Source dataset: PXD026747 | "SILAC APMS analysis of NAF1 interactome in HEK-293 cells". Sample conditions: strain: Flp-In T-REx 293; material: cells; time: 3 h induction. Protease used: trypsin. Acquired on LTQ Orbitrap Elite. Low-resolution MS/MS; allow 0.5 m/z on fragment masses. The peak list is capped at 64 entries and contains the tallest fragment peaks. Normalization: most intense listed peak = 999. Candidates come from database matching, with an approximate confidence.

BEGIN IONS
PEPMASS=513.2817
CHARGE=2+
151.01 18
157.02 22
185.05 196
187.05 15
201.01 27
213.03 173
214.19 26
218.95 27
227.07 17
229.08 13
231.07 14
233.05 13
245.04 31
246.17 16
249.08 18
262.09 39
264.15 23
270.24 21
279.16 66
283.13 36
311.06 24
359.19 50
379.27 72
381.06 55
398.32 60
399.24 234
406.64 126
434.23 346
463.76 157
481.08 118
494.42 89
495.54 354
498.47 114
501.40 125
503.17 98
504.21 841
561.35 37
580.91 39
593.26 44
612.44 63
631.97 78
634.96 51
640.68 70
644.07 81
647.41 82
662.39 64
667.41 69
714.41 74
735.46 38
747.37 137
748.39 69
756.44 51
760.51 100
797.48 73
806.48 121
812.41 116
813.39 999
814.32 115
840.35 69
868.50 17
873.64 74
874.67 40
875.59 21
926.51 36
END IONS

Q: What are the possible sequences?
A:
1) VLGGSFADQK[Label:2H(4)], probability 99%

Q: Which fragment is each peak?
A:
151.01,y1
185.05,a2
213.03,b2
262.09,y2-17
270.24,b3
279.16,y2
463.76,y9^2+
504.21,prec-18^2+
561.35,b6
612.44,y5
747.37,b8
748.39,b8 M+1
756.44,y7
813.39,y8
814.32,y8 M+1
926.51,y9

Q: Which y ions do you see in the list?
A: y1, y2, y5, y7, y8 and y9.

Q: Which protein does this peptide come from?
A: Ubiquitin carboxyl-terminal hydrolase 9X (USP9X, Q93008), residues 1713 to 1722; number of other genes with the same peptide: 1.